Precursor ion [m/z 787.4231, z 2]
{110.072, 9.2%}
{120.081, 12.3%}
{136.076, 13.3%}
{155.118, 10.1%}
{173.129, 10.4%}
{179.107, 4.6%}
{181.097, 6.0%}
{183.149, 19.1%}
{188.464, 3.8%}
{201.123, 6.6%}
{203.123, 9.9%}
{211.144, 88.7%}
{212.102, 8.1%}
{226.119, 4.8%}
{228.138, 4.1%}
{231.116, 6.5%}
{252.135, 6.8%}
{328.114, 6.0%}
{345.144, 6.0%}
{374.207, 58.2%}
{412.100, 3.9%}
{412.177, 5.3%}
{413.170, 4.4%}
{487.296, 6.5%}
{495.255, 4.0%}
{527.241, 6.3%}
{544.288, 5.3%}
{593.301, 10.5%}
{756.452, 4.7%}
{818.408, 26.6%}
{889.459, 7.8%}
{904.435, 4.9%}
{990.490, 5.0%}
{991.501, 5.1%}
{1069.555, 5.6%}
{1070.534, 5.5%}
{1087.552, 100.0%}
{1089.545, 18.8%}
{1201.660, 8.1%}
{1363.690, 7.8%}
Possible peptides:
- [Delta:H(2)C(2)]-LAYLPTAPQPFSSR (0.85)
PTMs: an acetaldehyde adduct on the N-terminus; Bond coverage: 7 of 13; Neutral mass: 1572.832 Da
Peaks accounted for: 120.081 is imm(F) | 136.076 is imm(Y) | 183.149 is a2 | 211.144 is b2 | 226.119 is int. PQ | 374.207 is b3 | 487.296 is b4 | 495.255 is int. PTAPQ | 544.288 is y10++ | 593.301 is y5 | 818.408 is y7 | 889.459 is y8 | 990.490 is y9 | 991.501 is y9 isotope | 1069.555 is y10-H2O | 1070.534 is y10-NH3 | 1087.552 is y10 | 1363.690 is y12

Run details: Digestion: trypsin. Precursor fragmentation: HCD.